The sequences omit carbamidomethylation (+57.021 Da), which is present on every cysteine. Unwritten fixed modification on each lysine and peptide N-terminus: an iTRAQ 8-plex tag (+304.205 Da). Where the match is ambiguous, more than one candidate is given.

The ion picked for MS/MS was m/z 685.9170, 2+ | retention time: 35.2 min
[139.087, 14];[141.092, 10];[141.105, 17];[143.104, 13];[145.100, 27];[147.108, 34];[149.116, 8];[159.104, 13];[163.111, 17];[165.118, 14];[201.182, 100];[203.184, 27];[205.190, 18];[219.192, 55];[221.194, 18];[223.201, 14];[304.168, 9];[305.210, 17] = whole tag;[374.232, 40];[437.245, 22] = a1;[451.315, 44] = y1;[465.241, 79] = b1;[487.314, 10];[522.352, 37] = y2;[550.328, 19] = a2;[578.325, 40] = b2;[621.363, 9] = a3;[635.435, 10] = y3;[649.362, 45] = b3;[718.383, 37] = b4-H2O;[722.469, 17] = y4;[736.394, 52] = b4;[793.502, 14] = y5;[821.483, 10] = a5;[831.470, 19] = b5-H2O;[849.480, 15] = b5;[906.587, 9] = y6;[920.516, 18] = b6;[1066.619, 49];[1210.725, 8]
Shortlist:
* CLASIAK (confidence 99%)
Modified residues: only the fixed ones | Theoretical neutral mass: 1369.8213 Da | Mass error: -1.3 ppm | Explained intensity: 50% | Residues the ladder does not order: none

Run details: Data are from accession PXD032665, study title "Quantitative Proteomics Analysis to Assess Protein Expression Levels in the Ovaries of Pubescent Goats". The sample under study is from Capra hircus. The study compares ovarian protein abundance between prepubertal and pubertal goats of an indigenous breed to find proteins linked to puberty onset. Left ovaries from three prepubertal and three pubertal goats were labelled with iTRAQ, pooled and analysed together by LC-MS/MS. The proteins had been digested by trypsin. Instrument of acquisition: Q Exactive HF.